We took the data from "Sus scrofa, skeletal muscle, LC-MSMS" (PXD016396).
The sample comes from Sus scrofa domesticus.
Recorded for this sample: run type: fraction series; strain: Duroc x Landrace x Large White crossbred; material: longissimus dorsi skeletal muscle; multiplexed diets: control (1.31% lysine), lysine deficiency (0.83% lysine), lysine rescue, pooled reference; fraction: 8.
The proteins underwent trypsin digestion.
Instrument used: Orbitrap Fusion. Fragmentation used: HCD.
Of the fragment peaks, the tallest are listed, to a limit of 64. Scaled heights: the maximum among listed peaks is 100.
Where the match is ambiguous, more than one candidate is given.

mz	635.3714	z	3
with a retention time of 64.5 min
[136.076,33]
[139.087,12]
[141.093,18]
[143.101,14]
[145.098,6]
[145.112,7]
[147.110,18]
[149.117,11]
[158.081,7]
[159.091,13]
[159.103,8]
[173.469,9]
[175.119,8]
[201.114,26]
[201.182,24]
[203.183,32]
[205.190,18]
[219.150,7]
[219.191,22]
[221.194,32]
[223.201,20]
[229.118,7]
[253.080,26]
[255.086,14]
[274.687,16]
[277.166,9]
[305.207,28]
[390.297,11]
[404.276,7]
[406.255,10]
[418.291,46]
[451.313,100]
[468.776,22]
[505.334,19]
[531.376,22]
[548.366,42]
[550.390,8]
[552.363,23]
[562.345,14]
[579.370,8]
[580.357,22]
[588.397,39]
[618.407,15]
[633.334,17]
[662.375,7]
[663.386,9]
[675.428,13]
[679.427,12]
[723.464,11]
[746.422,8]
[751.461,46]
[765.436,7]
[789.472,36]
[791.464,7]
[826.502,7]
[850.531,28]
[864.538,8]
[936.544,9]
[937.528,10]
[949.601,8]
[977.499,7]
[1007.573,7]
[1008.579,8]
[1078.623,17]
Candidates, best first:
#1 (itraq8)-TVLGNFAAFVQ(deam)K(itraq8) | 98%
Modifications: an iTRAQ 8-plex tag on the N-terminus, deamidation on Q11 and an iTRAQ 8-plex tag on K12
Molecular formula: C75[13C]14H142N20[15N]2O23
Order not fixed by the main ion series: none
Assignments:
451.313,y1
580.357,y2
679.427,y3
826.502,y4
406.255,b1
505.334,b2
618.407,b3
675.428,b4
789.472,b5
936.544,b6
1007.573,b7
1078.623,b8
562.345,y2-H2O
1008.579,b7 13C